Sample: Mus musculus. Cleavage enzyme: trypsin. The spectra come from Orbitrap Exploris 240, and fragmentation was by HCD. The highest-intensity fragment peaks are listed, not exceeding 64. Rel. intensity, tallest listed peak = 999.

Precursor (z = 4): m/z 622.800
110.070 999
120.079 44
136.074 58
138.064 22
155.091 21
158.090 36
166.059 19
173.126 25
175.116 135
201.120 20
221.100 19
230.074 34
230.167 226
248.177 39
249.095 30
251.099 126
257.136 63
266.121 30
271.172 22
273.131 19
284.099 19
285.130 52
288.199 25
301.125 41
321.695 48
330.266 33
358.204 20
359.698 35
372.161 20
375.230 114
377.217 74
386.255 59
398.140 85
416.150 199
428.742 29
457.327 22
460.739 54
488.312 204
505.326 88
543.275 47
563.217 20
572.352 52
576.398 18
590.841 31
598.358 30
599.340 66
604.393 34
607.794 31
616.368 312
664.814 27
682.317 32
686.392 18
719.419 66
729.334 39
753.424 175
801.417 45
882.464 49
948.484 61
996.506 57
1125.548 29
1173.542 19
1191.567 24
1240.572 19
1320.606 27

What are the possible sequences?
- DYHFK[TMT6plex]VDNDENEHQLSLR (99%)

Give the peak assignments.
immonium H (110.07), immonium F (120.08), immonium Y (136.07), y1-NH3 (158.09), int LS-CO (173.13), y1 (175.12), int LS (201.12), int DN (230.07), intact tag (230.17), a2 (251.10), int HF-CO (257.14), int HQ (266.12), y2-NH3 (271.17), int YH-CO (273.13), int HF (285.13), y2 (288.20), int YH (301.13), y3-NH3 (358.20), y3 (375.23), y6(2+) (377.22), b3-H2O (398.14), b3 (416.15), int K[TMT6plex]V (457.33), b5(2+) (460.74), y4 (488.31), int FK[TMT6plex] (505.33), b4 (563.22), int K[TMT6plex]VD (572.35), y5-H2O (598.36), y5-NH3 (599.34), int FK[TMT6plex]V (604.39), y5 (616.37), b9(2+) (682.32), int K[TMT6plex]VDN (686.39), int FK[TMT6plex]VD (719.42), y6 (753.42), y7 (882.46), y8 (996.51), y9 (1125.55), y10 (1240.57)